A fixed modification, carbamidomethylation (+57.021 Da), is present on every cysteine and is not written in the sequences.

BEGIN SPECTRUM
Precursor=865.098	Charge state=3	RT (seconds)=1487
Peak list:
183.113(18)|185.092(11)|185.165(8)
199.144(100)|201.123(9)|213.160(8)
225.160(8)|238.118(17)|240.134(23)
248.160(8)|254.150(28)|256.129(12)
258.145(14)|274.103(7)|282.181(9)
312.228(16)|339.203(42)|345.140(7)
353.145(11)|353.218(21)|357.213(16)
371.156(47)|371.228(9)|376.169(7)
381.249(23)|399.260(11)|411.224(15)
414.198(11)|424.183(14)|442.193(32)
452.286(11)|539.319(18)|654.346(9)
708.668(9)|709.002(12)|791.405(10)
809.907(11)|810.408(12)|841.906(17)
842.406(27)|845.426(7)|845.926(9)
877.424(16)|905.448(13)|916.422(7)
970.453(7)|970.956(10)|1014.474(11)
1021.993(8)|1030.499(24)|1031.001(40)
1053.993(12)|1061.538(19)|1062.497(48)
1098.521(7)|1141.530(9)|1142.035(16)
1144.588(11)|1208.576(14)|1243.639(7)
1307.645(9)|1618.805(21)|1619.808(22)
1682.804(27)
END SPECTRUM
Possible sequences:
1. VVISAPSADAPMFVM[+15.9949]GVNHDKYTK (confidence 0.99)
Modifications: oxidation on M15
Neutral mass: 2592.272 Da
Order not shown by the fragments: P6-S7, A8-D9, P11-F13, G16-V17, T23-K24
Peak labels: y2 248.160 | y3 411.224 | y4 539.319 | y5 654.346 | y6 791.405 | y7 905.448 | y9 1061.538 | y10 1208.576 | y11 1307.645 | y14 1682.804 | y14++ 841.906 | y15++ 877.424 | y17++ 970.453 | y19++ 1062.497 | y21++ 1141.530 | b2 199.144 | b3 312.228 | b4 399.260 | y11-CH4SO 1243.639 | y14-CH4SO 1618.805 | y14-CH4SO++ 809.907 | y15-CH4SO++ 845.426 | y19-CH4SO++ 1030.499 | y19-NH3++ 1053.993 | b4-H2O 381.249 | b5-H2O 452.286 | int(SAP-H2O) 238.118 | int(SAP) 256.129 | int(SAD) 274.103 | int(SADA) 345.140 | int(PSAD) 371.156 | int(VISA) 371.228 | int(PMF) 376.169 | int(PSADA) 442.193 | y14-CH4SO++ M+1 810.408 | y14++ M+1 842.406 | y15-CH4SO++ M+1 845.926 | y17++ M+1 970.956 | y19-CH4SO++ M+1 1031.001 | y21++ M+1 1142.035 | y14-CH4SO M+1 1619.808

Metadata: The protein sample was treated with trypsin for digestion. Instrument: Q Exactive; fragmentation: HCD.